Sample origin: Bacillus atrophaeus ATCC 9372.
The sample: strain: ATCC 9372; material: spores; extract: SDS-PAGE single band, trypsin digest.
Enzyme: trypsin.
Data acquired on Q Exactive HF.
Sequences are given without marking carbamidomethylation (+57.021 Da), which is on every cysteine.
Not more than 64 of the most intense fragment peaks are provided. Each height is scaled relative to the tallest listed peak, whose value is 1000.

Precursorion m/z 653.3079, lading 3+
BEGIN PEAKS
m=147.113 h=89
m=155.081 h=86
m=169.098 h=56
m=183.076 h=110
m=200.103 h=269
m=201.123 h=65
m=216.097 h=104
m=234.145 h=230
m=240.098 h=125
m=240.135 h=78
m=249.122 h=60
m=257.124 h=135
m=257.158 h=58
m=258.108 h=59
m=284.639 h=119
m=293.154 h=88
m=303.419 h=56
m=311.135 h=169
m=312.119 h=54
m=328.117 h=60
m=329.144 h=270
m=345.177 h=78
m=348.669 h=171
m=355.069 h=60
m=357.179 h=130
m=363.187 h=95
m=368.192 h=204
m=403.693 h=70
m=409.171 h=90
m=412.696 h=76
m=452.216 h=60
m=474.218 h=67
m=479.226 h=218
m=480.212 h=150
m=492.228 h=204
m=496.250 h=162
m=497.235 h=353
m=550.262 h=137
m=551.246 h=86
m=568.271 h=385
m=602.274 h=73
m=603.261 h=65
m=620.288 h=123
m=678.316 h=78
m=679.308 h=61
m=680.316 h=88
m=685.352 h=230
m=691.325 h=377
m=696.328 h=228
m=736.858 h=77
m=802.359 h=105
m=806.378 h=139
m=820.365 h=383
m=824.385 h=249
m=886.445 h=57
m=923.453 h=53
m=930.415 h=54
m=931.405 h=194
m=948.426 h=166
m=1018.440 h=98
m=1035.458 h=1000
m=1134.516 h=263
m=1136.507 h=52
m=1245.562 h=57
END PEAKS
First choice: QAEPAAQQVSQEAQEESK
Reliability: 99%
PTMs: none | Elemental formula: C79H128N24O34 | Error: -0.3 ppm | Intensity explained: 82% | Backbone bonds with an ion: 15 of 17 | Protein: Dihydrolipoyllysine-residue succinyltransferase component of 2-oxoglutarate dehydrogenase complex (BATR1942_08350, A0ABM5LXY8) | Organism: Bacillus atrophaeus
Peak annotations: {"y1": 147.11, "y2": 234.15, "y3": 363.19, "y4": 492.23, "y5": 620.29, "y6": 691.33, "y7": 820.37, "y8": 948.43, "y9": 1035.46, "y10": 1134.52, "b2": 200.10, "b3": 329.14, "b5": 497.24, "b6": 568.27, "b7": 696.33, "b8": 824.39, "b9": 923.45, "y3-H2O": 345.18, "y4-H2O": 474.22, "y5-H2O": 602.27, "y5-NH3": 603.26, "y7-H2O": 802.36, "y8-H2O": 930.42, "y8-NH3": 931.41, "y9-NH3": 1018.44, "y11-NH3": 1245.56, "b2-NH3": 183.08, "b3-H2O": 311.14, "b3-NH3": 312.12, "b4-NH3": 409.17, "b5-H2O": 479.23, "b5-NH3": 480.21, "b6-H2O": 550.26, "b6-NH3": 551.25, "b7-H2O": 678.32, "b7-NH3": 679.31, "b8-H2O": 806.38, "internal-PA": 169.10, "internal-SQ": 216.10, "internal-QE-H2O": 240.10, "internal-PAA": 240.14, "internal-QQ": 257.12, "internal-QE": 258.11, "internal-PAAQ": 368.19, "internal-PAAQQ": 496.25}